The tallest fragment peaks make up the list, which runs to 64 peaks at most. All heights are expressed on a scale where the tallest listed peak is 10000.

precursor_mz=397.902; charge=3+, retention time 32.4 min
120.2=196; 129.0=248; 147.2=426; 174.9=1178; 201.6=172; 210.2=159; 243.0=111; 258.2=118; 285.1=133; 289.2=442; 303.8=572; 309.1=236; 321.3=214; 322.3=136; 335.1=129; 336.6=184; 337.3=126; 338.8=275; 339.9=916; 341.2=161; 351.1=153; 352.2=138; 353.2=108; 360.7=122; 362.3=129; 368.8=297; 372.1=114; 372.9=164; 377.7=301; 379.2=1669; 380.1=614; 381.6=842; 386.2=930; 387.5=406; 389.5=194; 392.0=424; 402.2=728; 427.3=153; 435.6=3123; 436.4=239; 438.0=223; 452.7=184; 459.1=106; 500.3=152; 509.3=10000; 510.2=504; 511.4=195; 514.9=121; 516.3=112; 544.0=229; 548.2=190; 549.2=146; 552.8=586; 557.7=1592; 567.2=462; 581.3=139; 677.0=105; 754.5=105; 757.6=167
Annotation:
| m/z | ion |
|---|---|
| 289.2 | y2 |
| 402.2 | y3 |
| 379.2 | y6^2+ |
| 435.6 | y7^2+ |
| 552.8 | y9^2+ |
| 147.2 | a2 |
| 174.9 | b2 or y1 |
| 509.3 | y8^2+ or b9^2+ |
| 392.0 | parent-18^3+ |
Likeliest peptide: SSFINKLINR
ID confidence: near certain, 99%
Modified residues: none
Elemental formula: C53H90N16O15
Monoisotopic mass: 1190.6772 Da
Matched intensity: 58%
Bond coverage: 5 of 9
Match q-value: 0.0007
Protein match: Probable GTP-binding protein EngB (engB, A0A2T5ILL3)
Species: Trichococcus patagoniensis
Measured neutral mass: 1190.684 Da

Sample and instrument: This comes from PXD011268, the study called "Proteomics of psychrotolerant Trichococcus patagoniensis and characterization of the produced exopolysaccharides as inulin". The specimen is from Trichococcus patagoniensis. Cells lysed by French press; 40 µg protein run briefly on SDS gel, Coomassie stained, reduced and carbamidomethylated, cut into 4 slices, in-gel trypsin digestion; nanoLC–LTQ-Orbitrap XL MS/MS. Experimental condition: strain: DSM 18806T; material: cells; treatment: growth at 0 °C; extract: French press lysate, in-gel tryptic digest; fraction: gel slice d. The digest was prepared with trypsin. The fragmentation method was CID. The fragment scans are low resolution (about ±0.5 m/z).